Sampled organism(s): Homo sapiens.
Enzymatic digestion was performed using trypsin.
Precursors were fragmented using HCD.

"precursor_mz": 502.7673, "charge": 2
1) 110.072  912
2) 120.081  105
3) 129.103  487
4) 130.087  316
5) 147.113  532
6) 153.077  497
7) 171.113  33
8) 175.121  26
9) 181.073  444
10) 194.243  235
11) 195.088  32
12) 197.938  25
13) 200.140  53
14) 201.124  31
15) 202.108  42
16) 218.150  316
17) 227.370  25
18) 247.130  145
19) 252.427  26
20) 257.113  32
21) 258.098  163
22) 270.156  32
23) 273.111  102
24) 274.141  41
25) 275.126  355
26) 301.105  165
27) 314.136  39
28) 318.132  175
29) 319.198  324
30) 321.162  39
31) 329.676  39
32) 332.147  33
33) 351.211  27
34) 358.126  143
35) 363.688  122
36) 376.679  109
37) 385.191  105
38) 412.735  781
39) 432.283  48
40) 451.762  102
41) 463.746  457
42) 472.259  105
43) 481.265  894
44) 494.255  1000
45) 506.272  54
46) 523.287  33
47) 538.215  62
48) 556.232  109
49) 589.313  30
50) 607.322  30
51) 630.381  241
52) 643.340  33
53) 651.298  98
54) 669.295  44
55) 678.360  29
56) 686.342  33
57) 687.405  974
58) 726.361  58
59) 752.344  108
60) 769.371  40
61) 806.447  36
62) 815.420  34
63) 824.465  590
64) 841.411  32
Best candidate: [Carbamyl]-HHGPTITAK, confident, 99%
Modified residues: carbamylation on the N-terminus
Mass error: +0.1 ppm
Explained intensity: 64%
Cleavages seen: 7 of 8
From protein: Protein AMBP (AMBP, P02760)
Residues: 141-149
Stretches of unproven order: P4-T5
Identified fragments: {"y1": 147.113, "y2": 218.150, "y3": 319.198, "y4": 432.283, "y6": 630.381, "y7": 687.405, "y8": 824.465, "y8++": 412.735, "b1": 181.073, "b2": 318.132, "b6": 686.342, "y1-H2O": 129.103, "y1-NH3": 130.087, "y2-H2O": 200.140, "y2-NH3": 201.124, "y8-H2O": 806.447, "b7-H2O": 769.371, "b7-H2O++": 385.191, "a1": 153.077, "precursor-NH3++": 494.255, "int. HG": 195.088, "imm(H)": 110.072}